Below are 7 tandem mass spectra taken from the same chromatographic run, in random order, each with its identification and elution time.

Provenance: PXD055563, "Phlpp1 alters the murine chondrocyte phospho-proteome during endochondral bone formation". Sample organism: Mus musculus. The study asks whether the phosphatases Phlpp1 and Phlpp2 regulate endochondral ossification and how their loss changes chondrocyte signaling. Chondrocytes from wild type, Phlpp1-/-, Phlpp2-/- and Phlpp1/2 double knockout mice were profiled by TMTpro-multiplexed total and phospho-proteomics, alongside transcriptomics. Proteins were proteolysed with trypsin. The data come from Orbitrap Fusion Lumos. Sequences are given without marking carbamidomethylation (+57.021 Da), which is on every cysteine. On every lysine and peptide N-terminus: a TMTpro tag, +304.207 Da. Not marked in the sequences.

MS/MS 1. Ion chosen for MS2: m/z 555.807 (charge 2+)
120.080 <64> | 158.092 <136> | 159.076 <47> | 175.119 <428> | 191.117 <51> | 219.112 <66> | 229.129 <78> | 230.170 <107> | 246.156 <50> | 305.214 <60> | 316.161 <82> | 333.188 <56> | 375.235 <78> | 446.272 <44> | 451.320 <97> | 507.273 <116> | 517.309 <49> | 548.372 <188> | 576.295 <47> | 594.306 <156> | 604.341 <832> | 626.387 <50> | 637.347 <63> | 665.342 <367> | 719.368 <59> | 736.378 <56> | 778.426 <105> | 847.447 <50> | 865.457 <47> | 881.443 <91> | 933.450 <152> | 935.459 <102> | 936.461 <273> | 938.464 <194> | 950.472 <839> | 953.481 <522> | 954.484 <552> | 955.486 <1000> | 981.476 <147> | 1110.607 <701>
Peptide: SDSALSAR
Confidence in the match: 0.99
Annotated peaks:
120.080 <64> (?) | 158.092 <136> (y1-NH3) | 159.076 <47> (?) | 175.119 <428> (y1) | 191.117 <51> (?) | 219.112 <66> (?) | 229.129 <78> (y2-NH3) | 230.170 <107> (?) | 246.156 <50> (y2) | 305.214 <60> (cleaved tag) | 316.161 <82> (y3-NH3) | 333.188 <56> (y3) | 375.235 <78> (?) | 446.272 <44> (y4) | 451.320 <97> (?) | 507.273 <116> (b2) | 517.309 <49> (y5) | 548.372 <188> (?) | 576.295 <47> (b3-H2O) | 594.306 <156> (b3) | 604.341 <832> (y6) | 626.387 <50> (?) | 637.347 <63> (a4) | 665.342 <367> (b4) | 719.368 <59> (y7) | 736.378 <56> (?) | 778.426 <105> (b5) | 847.447 <50> (b6-H2O) | 865.457 <47> (b6) | 881.443 <91> (?) | 933.450 <152> (?) | 935.459 <102> (?) | 936.461 <273> (?) | 938.464 <194> (?) | 950.472 <839> (?) | 953.481 <522> (?) | 954.484 <552> (?) | 955.486 <1000> (?) | 981.476 <147> (?) | 1110.607 <701> (prec)
Elution time: 34.6 minutes

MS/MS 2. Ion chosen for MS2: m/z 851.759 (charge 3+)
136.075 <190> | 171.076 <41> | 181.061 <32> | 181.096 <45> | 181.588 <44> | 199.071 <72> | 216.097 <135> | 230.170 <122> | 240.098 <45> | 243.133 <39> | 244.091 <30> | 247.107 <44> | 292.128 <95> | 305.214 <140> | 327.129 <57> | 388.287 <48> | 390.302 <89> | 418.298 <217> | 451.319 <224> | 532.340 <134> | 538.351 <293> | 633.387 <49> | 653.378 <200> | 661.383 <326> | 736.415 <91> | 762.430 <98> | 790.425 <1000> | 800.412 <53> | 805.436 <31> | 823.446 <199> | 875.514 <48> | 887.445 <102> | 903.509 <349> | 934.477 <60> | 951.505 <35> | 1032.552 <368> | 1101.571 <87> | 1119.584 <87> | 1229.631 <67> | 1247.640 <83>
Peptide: INEELESQYQQSM(ox)DSK
Confidence in the match: 0.99
Annotated peaks:
136.075 <190> (Imm-Y) | 171.076 <41> (?) | 181.061 <32> (?) | 181.096 <45> (?) | 181.588 <44> (?) | 199.071 <72> (?) | 216.097 <135> (int(SQ)) | 230.170 <122> (?) | 240.098 <45> (?) | 243.133 <39> (int(EL)) | 244.091 <30> (int(NE)) | 247.107 <44> (?) | 292.128 <95> (int(QY)) | 305.214 <140> (cleaved tag) | 327.129 <57> (?) | 388.287 <48> (?) | 390.302 <89> (a1) | 418.298 <217> (b1) | 451.319 <224> (y1) | 532.340 <134> (b2) | 538.351 <293> (y2) | 633.387 <49> (a3) | 653.378 <200> (y3) | 661.383 <326> (b3) | 736.415 <91> (y4-CH4SO) | 762.430 <98> (a4) | 790.425 <1000> (b4) | 800.412 <53> (y4) | 805.436 <31> (?) | 823.446 <199> (y5-CH4SO) | 875.514 <48> (a5) | 887.445 <102> (y5) | 903.509 <349> (b5) | 934.477 <60> (?) | 951.505 <35> (y6-CH4SO) | 1032.552 <368> (b6) | 1101.571 <87> (b7-H2O) | 1119.584 <87> (b7) | 1229.631 <67> (b8-H2O) | 1247.640 <83> (b8)
Elution time: 75.6 minutes

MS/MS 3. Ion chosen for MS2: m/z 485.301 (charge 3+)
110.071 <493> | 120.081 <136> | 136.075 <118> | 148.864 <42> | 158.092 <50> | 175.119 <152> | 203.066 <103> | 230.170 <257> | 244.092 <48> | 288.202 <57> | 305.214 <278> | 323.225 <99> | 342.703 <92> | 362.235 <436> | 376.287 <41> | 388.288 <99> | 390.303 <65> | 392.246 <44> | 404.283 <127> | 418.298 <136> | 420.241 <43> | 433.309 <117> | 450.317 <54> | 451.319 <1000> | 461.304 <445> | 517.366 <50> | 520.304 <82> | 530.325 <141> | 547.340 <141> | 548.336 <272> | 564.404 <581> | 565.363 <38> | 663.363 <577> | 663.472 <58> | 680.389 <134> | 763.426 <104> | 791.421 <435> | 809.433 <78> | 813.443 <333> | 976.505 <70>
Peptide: GVSDQVLK
Confidence in the match: 0.99
Annotated peaks:
110.071 <493> (?) | 120.081 <136> (?) | 136.075 <118> (?) | 148.864 <42> (?) | 158.092 <50> (?) | 175.119 <152> (?) | 203.066 <103> (int(SD)) | 230.170 <257> (?) | 244.092 <48> (int(DQ)) | 288.202 <57> (?) | 305.214 <278> (cleaved tag) | 323.225 <99> (?) | 342.703 <92> (?) | 362.235 <436> (b1) | 376.287 <41> (?) | 388.288 <99> (?) | 390.303 <65> (?) | 392.246 <44> (?) | 404.283 <127> (?) | 418.298 <136> (?) | 420.241 <43> (?) | 433.309 <117> (a2) | 450.317 <54> (?) | 451.319 <1000> (y1) | 461.304 <445> (b2) | 517.366 <50> (?) | 520.304 <82> (?) | 530.325 <141> (b3-H2O) | 547.340 <141> (?) | 548.336 <272> (b3) | 564.404 <581> (y2) | 565.363 <38> (?) | 663.363 <577> (b4) | 663.472 <58> (y3) | 680.389 <134> (?) | 763.426 <104> (a5) | 791.421 <435> (b5) | 809.433 <78> (?) | 813.443 <333> (?) | 976.505 <70> (?)
Elution time: 65.6 minutes

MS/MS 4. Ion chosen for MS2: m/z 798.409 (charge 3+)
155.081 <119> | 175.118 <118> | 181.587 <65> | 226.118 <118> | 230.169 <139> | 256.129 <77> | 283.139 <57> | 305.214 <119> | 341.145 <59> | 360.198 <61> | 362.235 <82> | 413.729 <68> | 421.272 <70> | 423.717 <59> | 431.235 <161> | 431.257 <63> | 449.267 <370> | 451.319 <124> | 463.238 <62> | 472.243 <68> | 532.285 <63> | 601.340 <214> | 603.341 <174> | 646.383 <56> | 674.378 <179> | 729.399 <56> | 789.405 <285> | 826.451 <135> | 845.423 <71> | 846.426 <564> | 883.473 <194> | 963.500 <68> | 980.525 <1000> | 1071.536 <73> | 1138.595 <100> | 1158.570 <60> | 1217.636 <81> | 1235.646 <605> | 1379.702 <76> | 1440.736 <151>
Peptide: GSPGADGPAGSPGTPGPQGIAGQR
Confidence in the match: 0.99
Annotated peaks:
155.081 <119> (int(PG)) | 175.118 <118> (y1) | 181.587 <65> (?) | 226.118 <118> (int(PQ)) | 230.169 <139> (?) | 256.129 <77> (int(PGT)) | 283.139 <57> (int(GPQ)) | 305.214 <119> (cleaved tag) | 341.145 <59> (int(PGAD)) | 360.198 <61> (y3) | 362.235 <82> (b1) | 413.729 <68> (y8++) | 421.272 <70> (a2) | 423.717 <59> (?) | 431.235 <161> (y4) | 431.257 <63> (b2-H2O) | 449.267 <370> (b2) | 451.319 <124> (?) | 463.238 <62> (?) | 472.243 <68> (?) | 532.285 <63> (y11-H2O++) | 601.340 <214> (y6) | 603.341 <174> (b4) | 646.383 <56> (a5) | 674.378 <179> (b5) | 729.399 <56> (y7) | 789.405 <285> (b6) | 826.451 <135> (y8) | 845.423 <71> (?) | 846.426 <564> (b7) | 883.473 <194> (y9) | 963.500 <68> (y10-NH3) | 980.525 <1000> (y10) | 1071.536 <73> (b10) | 1138.595 <100> (y12) | 1158.570 <60> (b11) | 1217.636 <81> (y13-H2O) | 1235.646 <605> (y13) | 1379.702 <76> (y15) | 1440.736 <151> (?)
Elution time: 53.4 minutes

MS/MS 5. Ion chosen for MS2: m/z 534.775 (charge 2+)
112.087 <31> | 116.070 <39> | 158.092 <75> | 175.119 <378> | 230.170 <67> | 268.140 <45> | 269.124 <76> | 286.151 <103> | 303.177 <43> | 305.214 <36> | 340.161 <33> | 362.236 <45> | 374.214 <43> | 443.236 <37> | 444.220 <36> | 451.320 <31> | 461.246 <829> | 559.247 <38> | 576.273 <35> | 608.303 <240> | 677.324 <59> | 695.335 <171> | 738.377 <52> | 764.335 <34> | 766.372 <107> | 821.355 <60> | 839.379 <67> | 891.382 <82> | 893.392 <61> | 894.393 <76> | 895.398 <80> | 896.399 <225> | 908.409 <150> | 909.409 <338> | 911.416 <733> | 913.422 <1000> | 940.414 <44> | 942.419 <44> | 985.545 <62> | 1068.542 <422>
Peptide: GMDSAQR
Confidence in the match: 0.99
Annotated peaks:
112.087 <31> (Imm-R-NH3) | 116.070 <39> (?) | 158.092 <75> (y1-NH3) | 175.119 <378> (y1) | 230.170 <67> (?) | 268.140 <45> (?) | 269.124 <76> (?) | 286.151 <103> (y2-NH3) | 303.177 <43> (y2) | 305.214 <36> (cleaved tag) | 340.161 <33> (?) | 362.236 <45> (b1) | 374.214 <43> (y3) | 443.236 <37> (y4-H2O) | 444.220 <36> (y4-NH3) | 451.320 <31> (?) | 461.246 <829> (y4) | 559.247 <38> (y5-NH3) | 576.273 <35> (y5) | 608.303 <240> (b3) | 677.324 <59> (b4-H2O) | 695.335 <171> (b4) | 738.377 <52> (a5) | 764.335 <34> (?) | 766.372 <107> (b5) | 821.355 <60> (?) | 839.379 <67> (?) | 891.382 <82> (?) | 893.392 <61> (?) | 894.393 <76> (?) | 895.398 <80> (?) | 896.399 <225> (?) | 908.409 <150> (?) | 909.409 <338> (?) | 911.416 <733> (?) | 913.422 <1000> (?) | 940.414 <44> (?) | 942.419 <44> (?) | 985.545 <62> (?) | 1068.542 <422> (prec)
Elution time: 24.6 minutes

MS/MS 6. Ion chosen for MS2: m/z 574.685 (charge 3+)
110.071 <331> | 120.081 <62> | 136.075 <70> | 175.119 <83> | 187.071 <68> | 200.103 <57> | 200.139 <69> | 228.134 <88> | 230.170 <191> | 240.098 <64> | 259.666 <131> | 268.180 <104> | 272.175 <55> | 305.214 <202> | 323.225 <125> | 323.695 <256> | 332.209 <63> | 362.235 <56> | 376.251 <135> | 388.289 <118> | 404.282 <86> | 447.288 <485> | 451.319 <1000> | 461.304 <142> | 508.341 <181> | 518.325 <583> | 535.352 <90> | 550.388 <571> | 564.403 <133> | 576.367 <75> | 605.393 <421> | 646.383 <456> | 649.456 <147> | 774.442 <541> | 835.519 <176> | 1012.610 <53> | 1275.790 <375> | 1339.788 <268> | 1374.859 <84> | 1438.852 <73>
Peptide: AAAQQLGEVVK
Confidence in the match: 0.99
Annotated peaks:
110.071 <331> (?) | 120.081 <62> (?) | 136.075 <70> (?) | 175.119 <83> (?) | 187.071 <68> (int(GE)) | 200.103 <57> (int(AQ)) | 200.139 <69> (?) | 228.134 <88> (?) | 230.170 <191> (?) | 240.098 <64> (?) | 259.666 <131> (?) | 268.180 <104> (?) | 272.175 <55> (?) | 305.214 <202> (cleaved tag) | 323.225 <125> (?) | 323.695 <256> (?) | 332.209 <63> (?) | 362.235 <56> (?) | 376.251 <135> (b1) | 388.289 <118> (?) | 404.282 <86> (?) | 447.288 <485> (b2) | 451.319 <1000> (y1) | 461.304 <142> (?) | 508.341 <181> (?) | 518.325 <583> (b3) | 535.352 <90> (?) | 550.388 <571> (y2) | 564.403 <133> (?) | 576.367 <75> (?) | 605.393 <421> (?) | 646.383 <456> (b4) | 649.456 <147> (y3) | 774.442 <541> (b5) | 835.519 <176> (y5) | 1012.610 <53> (?) | 1275.790 <375> (?) | 1339.788 <268> (?) | 1374.859 <84> (?) | 1438.852 <73> (?)
Likely also present: KQM(ox)VIDVLHPGK (4+), giving y2 at 508.341, y3 at 605.393, b3 at 1012.610, b6 at 1339.788, b7 at 1438.852
Elution time: 74.4 minutes

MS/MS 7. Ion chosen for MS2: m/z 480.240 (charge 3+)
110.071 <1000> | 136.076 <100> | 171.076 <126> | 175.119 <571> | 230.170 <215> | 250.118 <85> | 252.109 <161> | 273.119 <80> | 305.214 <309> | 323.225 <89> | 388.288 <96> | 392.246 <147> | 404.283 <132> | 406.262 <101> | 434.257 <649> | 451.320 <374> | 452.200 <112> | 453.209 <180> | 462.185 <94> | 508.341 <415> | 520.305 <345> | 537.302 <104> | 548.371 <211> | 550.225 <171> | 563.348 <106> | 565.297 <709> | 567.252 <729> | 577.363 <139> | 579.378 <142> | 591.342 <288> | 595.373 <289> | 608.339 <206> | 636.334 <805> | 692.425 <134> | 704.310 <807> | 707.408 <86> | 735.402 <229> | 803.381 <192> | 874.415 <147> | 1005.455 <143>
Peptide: EMAVHNYDR
Confidence in the match: 0.99
Annotated peaks:
110.071 <1000> (Imm-H) | 136.076 <100> (Imm-Y) | 171.076 <126> (?) | 175.119 <571> (y1) | 230.170 <215> (?) | 250.118 <85> (?) | 252.109 <161> (int(HN)) | 273.119 <80> (y2-NH3) | 305.214 <309> (cleaved tag) | 323.225 <89> (?) | 388.288 <96> (?) | 392.246 <147> (?) | 404.283 <132> (?) | 406.262 <101> (a1) | 434.257 <649> (b1) | 451.320 <374> (?) | 452.200 <112> (?) | 453.209 <180> (y3) | 462.185 <94> (?) | 508.341 <415> (?) | 520.305 <345> (?) | 537.302 <104> (a2) | 548.371 <211> (?) | 550.225 <171> (y4-NH3) | 563.348 <106> (?) | 565.297 <709> (b2) | 567.252 <729> (y4) | 577.363 <139> (?) | 579.378 <142> (?) | 591.342 <288> (?) | 595.373 <289> (?) | 608.339 <206> (a3) | 636.334 <805> (b3) | 692.425 <134> (?) | 704.310 <807> (y5) | 707.408 <86> (a4) | 735.402 <229> (b4) | 803.381 <192> (y6) | 874.415 <147> (y7) | 1005.455 <143> (y8)
Elution time: 38.0 minutes